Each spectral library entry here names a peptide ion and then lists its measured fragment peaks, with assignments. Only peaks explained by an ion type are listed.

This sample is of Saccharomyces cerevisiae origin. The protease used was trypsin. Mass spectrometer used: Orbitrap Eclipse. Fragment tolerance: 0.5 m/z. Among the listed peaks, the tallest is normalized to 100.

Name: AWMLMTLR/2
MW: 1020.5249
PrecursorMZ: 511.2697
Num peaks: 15
175.2 3 y1+
230.2 9 a2+
258.2 48 b2+
288.2 7 y2+
389.3 37 y3+
390.2 7 y3+ iso1
502.3 68 p-H2O++
520.3 39 y4+
633.4 60 y5+
634.4 17 y5+ iso1
734.3 7 b6+
764.4 100 y6+
765.4 40 y6+ iso1
829.5 2 b7-H2O+
847.4 2 b7+
ID confidence: 99%

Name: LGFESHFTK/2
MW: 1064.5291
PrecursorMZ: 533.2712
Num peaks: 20
230.1 5 y2-H2O+
248.2 5 y2+
318.2 8 b3+
395.2 19 y3+
448.1 53 y7++
476.7 56 y8++
524.1 100 p-H2O++
619.2 41 y5+
730.3 5 y6-H2O+
748.3 36 y6+
749.2 22 y6+ iso1
818.3 21 b7+
819.4 12 b7+ iso1
895.3 23 y7+
896.3 6 y7+ iso1
901.3 4 b8-H2O+
919.3 24 b8+
920.5 17 b8+ iso1
952.3 19 y8+
953.4 14 y8+ iso1
ID confidence: 99%

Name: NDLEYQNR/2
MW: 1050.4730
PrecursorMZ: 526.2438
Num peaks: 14
230.0 9 b2+
289.1 4 y2+
343.1 16 b3+
411.7 11 y6++
417.1 8 y3+
517.3 100 p-H2O++
563.3 70 y4-NH3+
564.3 23 y4-NH3+ iso1
580.2 25 y4+
617.1 6 b5-H2O+
709.3 29 y5+
710.3 12 y5+ iso1
763.3 6 b6+
822.2 20 y6+
ID confidence: 98%